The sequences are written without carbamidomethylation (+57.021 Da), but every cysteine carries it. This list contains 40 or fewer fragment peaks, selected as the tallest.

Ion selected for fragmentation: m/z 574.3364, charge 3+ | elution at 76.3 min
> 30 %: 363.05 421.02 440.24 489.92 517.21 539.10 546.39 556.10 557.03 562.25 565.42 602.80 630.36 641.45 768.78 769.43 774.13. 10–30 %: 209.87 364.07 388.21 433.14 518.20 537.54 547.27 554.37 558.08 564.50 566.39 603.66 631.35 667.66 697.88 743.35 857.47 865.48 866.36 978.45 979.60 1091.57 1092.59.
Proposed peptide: LAAALPDGGVLLLENVR
Reliability: secure
Modified residues: none
Chemical formula: C77H133N21O23
Monoisotopic mass: 1719.9883 Da
Precursor error: -0.6 ppm
Bonds covered: 9 of 16
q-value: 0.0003
Observed mass: 1719.987 Da
Identified fragments: 388.21 [y3] | 517.21 [y4] | 630.36 [y5] | 743.35 [y6] | 641.45 [y12++] | 697.88 [y13++] | 768.78 [y15++] | 440.24 [b5] | 865.48 [b10] | 433.14 [b10++] | 978.45 [b11] | 489.92 [b11++] | 1091.57 [b12] | 546.39 [b12++] | 602.80 [b13++] | 667.66 [b14++] | 774.13 [b16++] | 518.20 [y4 M+1] | 631.35 [y5 M+1] | 979.60 [b11 M+1]

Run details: Only two runs are present: one labelled as a control and one labelled 'PDSSalt', probably a salt treatment or a different sample type. Digestion enzyme: trypsin. Ion dissociation was performed by CID. Fragments were measured at unit resolution, so match them within 0.5 m/z.